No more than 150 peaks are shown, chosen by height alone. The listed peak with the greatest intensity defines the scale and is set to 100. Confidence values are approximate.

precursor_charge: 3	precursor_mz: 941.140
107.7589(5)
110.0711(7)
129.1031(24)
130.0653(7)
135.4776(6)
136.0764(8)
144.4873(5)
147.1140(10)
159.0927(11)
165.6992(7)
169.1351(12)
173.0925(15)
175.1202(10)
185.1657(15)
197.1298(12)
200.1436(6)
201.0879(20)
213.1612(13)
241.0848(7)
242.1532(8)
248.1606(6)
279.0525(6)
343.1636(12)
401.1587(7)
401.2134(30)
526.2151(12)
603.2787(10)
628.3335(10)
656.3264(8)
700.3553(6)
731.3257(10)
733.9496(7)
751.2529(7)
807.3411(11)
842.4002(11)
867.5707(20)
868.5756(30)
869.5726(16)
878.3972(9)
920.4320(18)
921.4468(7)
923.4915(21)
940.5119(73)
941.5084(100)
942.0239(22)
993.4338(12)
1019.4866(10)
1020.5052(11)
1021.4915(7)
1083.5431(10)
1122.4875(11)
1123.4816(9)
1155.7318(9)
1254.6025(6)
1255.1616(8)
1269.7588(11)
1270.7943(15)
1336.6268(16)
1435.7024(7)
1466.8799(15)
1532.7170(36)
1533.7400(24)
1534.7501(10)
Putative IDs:
1) AELDNLLQYTKPVTLEDFQSDPER	confident
PTMs: none; Molecular formula: C124H193N31O44; Calculated monoisotopic mass: 2820.3818 Da; Explained intensity: 29%; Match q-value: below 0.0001; Protein match: CDP-diacylglycerol--glycerol-3-phosphate 3-phosphatidyltransferase (PGS1, P25578); Residues: 481-504; Taxon: Saccharomyces cerevisiae; Measured neutral mass: 2820.398 Da
Peak labels: 136.0764 (Y immonium), 173.0925 (a2+), 175.1202 (y1+), 201.0879 (b2+), 343.1636 (int LDN), 401.2134 (y3+), 526.2151 (b5-NH3+), 603.2787 (y5+), 628.3335 (a6+), 656.3264 (b6+), 731.3257 (y6+), 878.3972 (y7+), 993.4338 (y8+), 1083.5431 (y18++), 1122.4875 (y9+), 1123.4816 (y9+ M+1), 1254.6025 (y21++), 1336.6268 (y11+), 1435.7024 (y12+), 1532.7170 (y13+)

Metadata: Sample source (organism): Saccharomyces cerevisiae. The sample: material: mitochondria; genotype: wild type; method: Orbitrap Exploris 480, DDA positive mode. The proteins were cleaved with trypsin. Fragmentation method: HCD.